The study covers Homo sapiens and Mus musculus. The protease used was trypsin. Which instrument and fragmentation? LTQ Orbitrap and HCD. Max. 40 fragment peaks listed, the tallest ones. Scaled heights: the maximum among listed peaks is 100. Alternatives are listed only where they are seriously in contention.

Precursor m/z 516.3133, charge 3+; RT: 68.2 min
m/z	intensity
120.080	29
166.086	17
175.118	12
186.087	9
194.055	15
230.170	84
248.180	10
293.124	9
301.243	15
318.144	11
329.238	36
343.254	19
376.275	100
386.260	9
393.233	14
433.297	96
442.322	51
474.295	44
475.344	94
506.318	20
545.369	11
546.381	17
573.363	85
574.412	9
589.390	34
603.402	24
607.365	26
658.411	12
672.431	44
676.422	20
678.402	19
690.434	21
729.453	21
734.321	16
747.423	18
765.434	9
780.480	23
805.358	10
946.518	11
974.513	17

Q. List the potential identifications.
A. (tmt)-IMVVGQSGLGK(tmt)
Reliability: highly likely
Other candidates: none close

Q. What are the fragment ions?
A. 376.275: y1, 433.297: y2, 573.363: b3, 230.170: tag ion, 474.295: b2, 672.431: b4, 603.402: y4, 690.434: y5, 729.453: b5, 343.254: b1, 546.381: y3, 545.369: a3, 186.087: GQ internal

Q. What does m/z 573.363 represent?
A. Assignment for m/z 573.363: b3, i.e. the first 3 residues (IMV), charge 1+.

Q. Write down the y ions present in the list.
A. y1, y2, y3, y4 and y5.

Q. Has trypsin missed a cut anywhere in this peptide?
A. No, none.